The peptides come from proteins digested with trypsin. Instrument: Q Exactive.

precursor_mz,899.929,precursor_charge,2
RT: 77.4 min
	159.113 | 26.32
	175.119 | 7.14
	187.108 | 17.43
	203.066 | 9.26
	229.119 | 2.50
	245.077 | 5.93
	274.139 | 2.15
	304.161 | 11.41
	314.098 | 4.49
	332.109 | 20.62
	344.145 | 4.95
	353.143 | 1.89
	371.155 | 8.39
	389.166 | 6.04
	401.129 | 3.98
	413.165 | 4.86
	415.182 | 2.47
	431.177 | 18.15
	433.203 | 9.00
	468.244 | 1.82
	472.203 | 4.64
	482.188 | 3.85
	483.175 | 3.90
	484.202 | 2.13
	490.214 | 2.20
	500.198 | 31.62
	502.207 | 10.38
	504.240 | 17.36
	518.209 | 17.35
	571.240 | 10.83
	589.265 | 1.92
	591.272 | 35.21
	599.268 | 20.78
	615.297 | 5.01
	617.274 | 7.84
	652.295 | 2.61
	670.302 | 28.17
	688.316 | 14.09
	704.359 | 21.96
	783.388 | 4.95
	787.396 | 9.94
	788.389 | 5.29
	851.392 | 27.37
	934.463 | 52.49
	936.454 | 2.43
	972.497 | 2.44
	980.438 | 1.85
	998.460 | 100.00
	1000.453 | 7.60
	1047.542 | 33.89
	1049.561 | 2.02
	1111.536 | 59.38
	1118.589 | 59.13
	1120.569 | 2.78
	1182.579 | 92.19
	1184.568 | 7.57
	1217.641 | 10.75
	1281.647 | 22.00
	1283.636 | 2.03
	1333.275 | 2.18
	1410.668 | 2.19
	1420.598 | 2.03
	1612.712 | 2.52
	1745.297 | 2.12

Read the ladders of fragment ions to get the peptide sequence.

The neutral mass is 1797.843 Da for the 2+ precursor at m/z 899.929.

y series, reading in from the C-terminus, initial value water plus a proton (19.018):
y1 175.119: +156.101 = R
y2 304.161: +129.042 = E
y3 433.203: +129.042 = E
y4 504.240: +71.037 = A
y5 591.272: +87.032 = S
y6 704.359: +113.087 = L/I
y7 851.392: +147.033 = M(+15.99)
y8 998.460: +147.068 = F
y9 1111.536: +113.076 = L/I
y10 1182.579: +71.043 = A
y11 1281.647: +99.068 = V
Subtract the last y ion from the whole peptide (MH+): 517.20 = a gap (residues unknown)

b ions: N-terminus first, starting mass one proton (1.007):
b2 187.108: +186.101 = a mass that would fit S + V
b3 274.139: +87.031 = S
b4 389.166: +115.027 = D
b5 518.209: +129.043 = E
b6 617.274: +99.065 = V
b7 688.316: +71.042 = A

Together the steps give [186.101]SDEVALFM[+15.9949]LSAEER, with each open stretch written as its mass. L is written for L/I.

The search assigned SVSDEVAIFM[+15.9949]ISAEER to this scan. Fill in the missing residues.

186.101: SV, 186.100 by calculation
Total: 1797.845 Da calculated, 1797.843 Da from the precursor.

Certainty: very high, 99%
Peak assignments: {"159.113": "a2", "175.119": "y1", "187.108": "b2", "203.066": "internal SD", "229.119": "internal EV", "245.077": "internal DE", "274.139": "b3", "304.161": "y2", "314.098": "internal SDE-H2O", "332.109": "internal SDE", "344.145": "internal DEV", "371.155": "b4-H2O", "389.166": "b4", "415.182": "internal DEVA", "431.177": "internal VSDE", "433.203": "y3", "490.214": "a5", "500.198": "b5-H2O", "504.240": "y4", "518.209": "b5", "591.272": "y5", "599.268": "b6-H2O", "617.274": "b6", "670.302": "b7-H2O", "688.316": "b7", "704.359": "y6", "783.388": "b8-H2O", "787.396": "y7-CH4SO", "851.392": "y7", "934.463": "y8-CH4SO", "998.460": "y8", "1047.542": "y9-CH4SO", "1111.536": "y9", "1118.589": "y10-CH4SO", "1182.579": "y10", "1217.641": "y11-CH4SO", "1281.647": "y11"}